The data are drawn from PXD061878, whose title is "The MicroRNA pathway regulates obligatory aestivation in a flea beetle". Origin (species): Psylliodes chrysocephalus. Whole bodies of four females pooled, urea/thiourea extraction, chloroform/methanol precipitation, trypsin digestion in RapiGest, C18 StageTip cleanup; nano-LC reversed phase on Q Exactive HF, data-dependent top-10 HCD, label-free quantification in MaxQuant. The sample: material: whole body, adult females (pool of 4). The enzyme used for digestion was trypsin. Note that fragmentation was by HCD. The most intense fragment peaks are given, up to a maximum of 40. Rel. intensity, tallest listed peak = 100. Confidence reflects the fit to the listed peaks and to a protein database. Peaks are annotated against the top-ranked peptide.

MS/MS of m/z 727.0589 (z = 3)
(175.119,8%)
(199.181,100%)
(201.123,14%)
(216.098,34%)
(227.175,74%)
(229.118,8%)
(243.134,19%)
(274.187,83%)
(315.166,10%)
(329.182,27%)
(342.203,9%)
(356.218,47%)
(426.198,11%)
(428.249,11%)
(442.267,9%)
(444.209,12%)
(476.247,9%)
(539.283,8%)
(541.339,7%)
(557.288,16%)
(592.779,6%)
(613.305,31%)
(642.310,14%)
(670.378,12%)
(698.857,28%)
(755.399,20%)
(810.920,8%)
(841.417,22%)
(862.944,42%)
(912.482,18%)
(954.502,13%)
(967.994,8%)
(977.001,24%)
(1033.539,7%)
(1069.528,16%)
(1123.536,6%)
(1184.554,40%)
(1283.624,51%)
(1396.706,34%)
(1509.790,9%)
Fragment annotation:
ion	m/z
y1 +R	175.119
y2 +V	274.187
y4 +SD	476.247
y5 +H	613.305
y7 +ID	841.417
y8 +I	954.502
y9 +D	1069.528
y10 +D	1184.554
y10 2+	592.779
y11 +V	1283.624
y11 2+	642.310
y12 +I	1396.706
y12 2+	698.857
y13 +I	1509.790
y13 2+	755.399
y15 2+ +SQ	862.944
y16 2+ +V	912.482
y17 2+ +E	977.001
y18 2+ +L	1033.539
b2 +IL	227.175
b3 +E	356.218
b6 +VSQ	670.378
y14-NH3 2+	810.920
y17-H2O 2+	967.994
a2	199.181
int. EV-CO	201.123
int. SQ	216.098
int. EV	229.118
int. LE	243.134
int. VSQ	315.166
int. SQI	329.182
int. LEV	342.203
int. VSQI	428.249
int. SQII	442.267
int. EVSQ	444.209
Rank 1: ILEVSQIIVDDIIDHSDVR, 0.99
Mods: none | Chemical formula: C95H159N25O33 | Calculated mass: 2178.1532 Da | Error: +0.8 ppm | Matched intensity: 95% | Cleavages seen: 15 of 18 | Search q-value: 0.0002 | Observed mass: 2178.155 Da